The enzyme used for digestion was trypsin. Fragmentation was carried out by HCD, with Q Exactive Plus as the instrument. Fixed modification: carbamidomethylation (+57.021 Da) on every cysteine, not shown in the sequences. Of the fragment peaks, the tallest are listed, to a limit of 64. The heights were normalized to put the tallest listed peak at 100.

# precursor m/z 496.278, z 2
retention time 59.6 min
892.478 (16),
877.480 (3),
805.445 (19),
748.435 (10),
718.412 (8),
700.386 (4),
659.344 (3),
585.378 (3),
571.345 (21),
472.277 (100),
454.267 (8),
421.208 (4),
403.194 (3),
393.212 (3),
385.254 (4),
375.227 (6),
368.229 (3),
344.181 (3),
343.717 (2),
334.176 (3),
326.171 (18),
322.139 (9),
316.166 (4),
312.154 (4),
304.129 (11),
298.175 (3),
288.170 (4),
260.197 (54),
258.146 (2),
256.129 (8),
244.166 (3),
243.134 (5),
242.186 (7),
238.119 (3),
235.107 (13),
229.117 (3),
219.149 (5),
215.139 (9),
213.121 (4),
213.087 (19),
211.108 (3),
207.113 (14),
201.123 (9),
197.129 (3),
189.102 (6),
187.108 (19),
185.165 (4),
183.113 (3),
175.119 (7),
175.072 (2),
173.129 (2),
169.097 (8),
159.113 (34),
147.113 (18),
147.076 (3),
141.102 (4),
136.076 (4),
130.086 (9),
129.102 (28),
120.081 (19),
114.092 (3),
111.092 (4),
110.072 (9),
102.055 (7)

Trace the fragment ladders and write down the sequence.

Converting the precursor at m/z 496.278 (2+) to neutral mass gives 990.541 Da.

y series read C-terminus first; origin at water plus a proton (19.018):
y1 147.113: +128.095 = K
y2 260.197: +113.084 = L/I
y3 375.227: +115.030 = D
y4 472.277: +97.050 = P
y5 571.345: +99.068 = V
y6 718.412: +147.067 = F
y7 805.445: +87.033 = S
y8 892.478: +87.033 = S
Delta mass, final y ion to intact peptide (MH+): 99.07 = V

The b ions, taken from the N-terminus, build up from a proton (1.007):
b2 187.108: +186.101 = a gap consistent with S + V
b4 421.208: +234.100 = a gap consistent with A + Y, or F + S, or H + P

Sequence matched: VSSFVPDLK (theoretical mass 990.539 Da). The mass differences alone cannot distinguish L from I.

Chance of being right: 99%
Identified fragments:
y4	472.277
y2	260.197
a2	159.113
y1-H2O	129.102
y5	571.345
internal-PD	213.087
y7	805.445
Imm-F	120.081
b2	187.108
internal-PDL	326.171
y1	147.113
y8	892.478
internal-SF-CO	207.113
internal-SF	235.107
internal-SSF-H2O	304.129
internal-DL-CO	201.123
internal-SSF	322.139
y1-NH3	130.086
b2-H2O	169.097
b3-H2O	256.129
y4-H2O	454.267
y6	718.412
y2-H2O	242.186
y3	375.227
b4	421.208
internal-VPD	312.154
internal-SFV-H2O	316.166
internal-SFV	334.176
a4	393.212
internal-DL	229.117
internal-SS-CO	147.076
internal-VP	197.129
b4-H2O	403.194
internal-SS	175.072